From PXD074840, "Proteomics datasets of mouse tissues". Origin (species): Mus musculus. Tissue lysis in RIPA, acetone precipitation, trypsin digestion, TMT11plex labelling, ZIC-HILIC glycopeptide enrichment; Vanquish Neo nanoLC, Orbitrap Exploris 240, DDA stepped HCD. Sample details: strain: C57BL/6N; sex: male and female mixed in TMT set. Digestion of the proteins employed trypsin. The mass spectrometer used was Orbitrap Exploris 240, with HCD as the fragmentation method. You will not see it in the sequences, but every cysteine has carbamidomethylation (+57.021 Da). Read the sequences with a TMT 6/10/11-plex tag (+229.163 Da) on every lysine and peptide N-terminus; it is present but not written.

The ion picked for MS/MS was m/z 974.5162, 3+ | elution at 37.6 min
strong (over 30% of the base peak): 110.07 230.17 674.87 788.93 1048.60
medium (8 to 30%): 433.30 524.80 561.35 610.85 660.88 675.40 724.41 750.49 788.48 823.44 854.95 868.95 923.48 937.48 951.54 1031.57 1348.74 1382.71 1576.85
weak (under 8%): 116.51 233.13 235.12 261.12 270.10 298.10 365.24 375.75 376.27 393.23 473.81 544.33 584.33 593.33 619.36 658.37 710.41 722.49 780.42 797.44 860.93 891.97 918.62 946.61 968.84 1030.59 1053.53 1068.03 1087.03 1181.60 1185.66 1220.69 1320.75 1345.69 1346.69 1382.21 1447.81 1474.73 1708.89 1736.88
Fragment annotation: 376.27 (y1), 433.30 (y2), 561.35 (y3), 675.40 (y4), 788.48 (y5), 951.54 (y6), 1048.60 (y7), 524.80 (y7++), 1185.66 (y8), 593.33 (y8++), 1345.69 (y9), 1474.73 (y10), 393.23 (b1), 750.49 (b2), 375.75 (b2++), 946.61 (b4), 473.81 (b4++), 1220.69 (b6), 610.85 (b6++), 1348.74 (b7), 674.87 (b7++), 1447.81 (b8), 724.41 (b8++), 1576.85 (b9), 788.93 (b9++), 1736.88 (b10), 868.95 (b10++), 937.48 (b11++), 544.33 (y3-NH3), 658.37 (y4-NH3), 1031.57 (y7-NH3), 780.42 (b9-NH3++), 365.24 (a1), 722.49 (a2), 918.62 (a4), 1320.75 (a7), 1708.89 (a10), 968.84 (prec-NH3+++), 233.13 (internal PY-CO), 235.12 (internal HP), 261.12 (internal PY), 270.10 (internal CH-CO), 298.10 (internal CH), 110.07 (imm(H)), 230.17 (cleaved tag), 1346.69 (y9 M+1)
Peptide: YKPVCNQVECHPYLNQGK (confidence 99%)
Chemical formula: C121[13C]12H208N31[15N]3O35S2 | Calculated monoisotopic mass: 2920.5296 Da | Precursor error: -1.0 ppm | Matched intensity: 83% | Backbone bonds with an ion: 15 of 17 | Protein match: Estradiol 17 beta-dehydrogenase 5 (Akr1c6, P70694) | Position in protein: 184-201 | Organism: Mus musculus | Measured neutral mass: 2920.527 Da | Stretches of unproven order: P3-V4, C5-N6